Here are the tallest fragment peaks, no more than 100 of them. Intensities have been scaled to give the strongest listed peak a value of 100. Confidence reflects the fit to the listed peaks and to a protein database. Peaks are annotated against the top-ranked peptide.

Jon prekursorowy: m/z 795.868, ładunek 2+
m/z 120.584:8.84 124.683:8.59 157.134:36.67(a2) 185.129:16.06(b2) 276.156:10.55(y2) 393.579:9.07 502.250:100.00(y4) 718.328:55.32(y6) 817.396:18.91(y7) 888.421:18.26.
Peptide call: AIENGAM[Oxidation]AVSEPEEK (confidence 90%)
Modifications: oxidation on M7
Molecular formula: C65H107N17O27S
Explained intensity: 84%
Bonds covered: 5 of 14
From protein: VOC domain-containing protein (LOC101251387, A0A3Q7H3P0)
Protein positions: 98-112
Neutral mass: 1589.721 Da

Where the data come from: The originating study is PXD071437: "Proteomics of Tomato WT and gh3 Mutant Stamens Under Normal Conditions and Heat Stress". The sample was obtained from Solanum lycopersicum. Sample conditions: strain: Micro-Tom; material: stamens from 10 mm floral buds. Digested with trypsin. Instrument for these spectra: Q Exactive.